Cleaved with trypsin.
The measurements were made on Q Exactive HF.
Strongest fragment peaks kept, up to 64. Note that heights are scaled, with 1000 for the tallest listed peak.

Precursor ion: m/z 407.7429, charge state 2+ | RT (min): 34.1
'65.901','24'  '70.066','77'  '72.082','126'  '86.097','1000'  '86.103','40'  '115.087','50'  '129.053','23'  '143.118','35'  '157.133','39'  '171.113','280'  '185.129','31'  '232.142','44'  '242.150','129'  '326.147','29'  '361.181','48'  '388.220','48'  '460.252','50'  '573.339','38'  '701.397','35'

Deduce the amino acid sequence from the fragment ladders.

The precursor has m/z 407.7429 and charge 2+, which gives a neutral mass of 813.471 Da.

Beginning at water plus a proton (19.018), read the y ions from the C-terminus:
y2 232.142: +213.124 = maybe G + R, or N + V; order not shown
y3 361.181: +129.039 = E
y4 460.252: +99.071 = V
y5 573.339: +113.087 = L/I
y? 701.397: +128.058 = maybe Q, or A + G; order not shown
Subtracting the last y ion from MH+: 113.08 = L/I

b ladder, starting at 1.007 for a proton, read from the N-terminus:
b2 171.113: +170.106 = maybe A + V, or G + L/I; order not shown
b3 242.150: +71.037 = A

From b 171.113, y 701.397 and the neutral mass: 57.02 = G

That gives LGALVE[213.124]; these steps do not settle the rest. L is written for L/I.

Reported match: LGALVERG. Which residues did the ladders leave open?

213.124 Da is RG, whose residues add up to 213.123.
The peptide's calculated mass is 813.471 Da.

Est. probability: 0.99
Identified fragments: 232.14: y2; 361.18: y3; 460.25: y4; 573.34: y5; 701.40: y7; 171.11: b2; 242.15: b3; 143.12: a2; 157.13: int AL-28; 185.13: int AL; 72.08: immonium V; 86.10: immonium L/I